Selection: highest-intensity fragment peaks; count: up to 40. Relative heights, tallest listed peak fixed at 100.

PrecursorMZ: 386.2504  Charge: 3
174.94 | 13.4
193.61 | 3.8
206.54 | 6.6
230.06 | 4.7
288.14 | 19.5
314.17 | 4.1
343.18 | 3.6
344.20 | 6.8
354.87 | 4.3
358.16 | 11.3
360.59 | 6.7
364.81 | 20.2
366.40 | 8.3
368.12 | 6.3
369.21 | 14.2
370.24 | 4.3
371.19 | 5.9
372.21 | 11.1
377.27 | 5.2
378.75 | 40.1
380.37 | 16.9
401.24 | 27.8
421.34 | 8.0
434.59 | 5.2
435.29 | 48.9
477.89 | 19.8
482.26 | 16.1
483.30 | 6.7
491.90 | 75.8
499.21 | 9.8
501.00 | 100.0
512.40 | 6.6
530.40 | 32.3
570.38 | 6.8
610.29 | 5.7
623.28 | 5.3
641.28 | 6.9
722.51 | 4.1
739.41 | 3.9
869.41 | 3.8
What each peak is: y1 (174.94) | b1(2+) (193.61) | y2 (288.14) | b3(2+) (314.17) | a1 (358.16) | b4(2+) (378.75) | precursor-H2O(3+) (380.37) | y3 (401.24) | b5(2+) (435.29) | b2-NH3 (482.26) | b2-NH3 iso1 (483.30) | b6(2+) (491.90) | b2 (499.21) | y4 (530.40) | b3-NH3 (610.29) | y5-NH3 (641.28) | b4-NH3 (739.41) | b5 (869.41)
Peptide: (tmt)-RLQEILR, 90%
Error: +0.2 ppm | Matched intensity: 57% | Bond coverage: 6 of 6 | Observed mass: 1155.729 Da | Stretches of unproven order: none

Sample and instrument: The origin of the sample is Saccharomyces cerevisiae. Yeast proteome changes during the heat shock response were quantified with TMT 2-plex labelling to assess the precision of peptide-level quantitation using multinotch MS3. Each labelled mix combines two conditions, was fractionated by basic-pH reversed-phase chromatography, and was analysed as a series of fractions; three such experiments were run. The fragment scans are low resolution (about ±0.5 m/z).